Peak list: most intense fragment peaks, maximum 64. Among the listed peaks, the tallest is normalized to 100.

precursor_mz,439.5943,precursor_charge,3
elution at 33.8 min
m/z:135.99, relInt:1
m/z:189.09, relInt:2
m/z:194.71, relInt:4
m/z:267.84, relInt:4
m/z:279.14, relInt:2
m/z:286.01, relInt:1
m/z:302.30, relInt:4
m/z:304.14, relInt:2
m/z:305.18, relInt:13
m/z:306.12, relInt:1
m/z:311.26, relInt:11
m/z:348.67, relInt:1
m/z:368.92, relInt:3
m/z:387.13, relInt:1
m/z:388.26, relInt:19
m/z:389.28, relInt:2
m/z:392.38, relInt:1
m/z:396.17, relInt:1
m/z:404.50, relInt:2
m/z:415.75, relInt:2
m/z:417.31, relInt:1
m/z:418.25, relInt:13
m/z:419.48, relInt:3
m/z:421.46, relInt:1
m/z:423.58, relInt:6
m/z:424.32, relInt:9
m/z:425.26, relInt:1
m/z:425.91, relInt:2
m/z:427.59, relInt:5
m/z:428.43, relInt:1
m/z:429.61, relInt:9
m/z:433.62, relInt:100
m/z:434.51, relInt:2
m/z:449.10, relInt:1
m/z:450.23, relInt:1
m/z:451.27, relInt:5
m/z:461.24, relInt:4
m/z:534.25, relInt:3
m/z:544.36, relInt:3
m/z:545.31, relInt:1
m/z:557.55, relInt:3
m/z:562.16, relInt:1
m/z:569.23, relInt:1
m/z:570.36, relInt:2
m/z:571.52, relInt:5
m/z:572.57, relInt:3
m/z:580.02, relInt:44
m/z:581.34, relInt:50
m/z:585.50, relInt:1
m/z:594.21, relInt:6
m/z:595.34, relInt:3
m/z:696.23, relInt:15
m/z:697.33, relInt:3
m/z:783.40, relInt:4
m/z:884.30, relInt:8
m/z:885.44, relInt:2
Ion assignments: 305.18 = y3^2+, 311.26 = b3^2+, 451.27 = y1, 696.23 = y4, 697.33 = y4 iso1, 783.40 = y5, 884.30 = y6, 885.44 = y6 iso1
Peptide call: [TMTpro]-QTSSGTK[TMTpro]
Reliability: leaning, 65%
Could also be: [TMTpro]-ASASSSAK[TMTpro] (doubtful, 25%)

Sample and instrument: Sample: Homo sapiens. Digestion was done with trypsin. Peptides were fragmented with CID and the spectra were recorded on Orbitrap Fusion Lumos. MS2 resolution: low (0.5 m/z tolerance).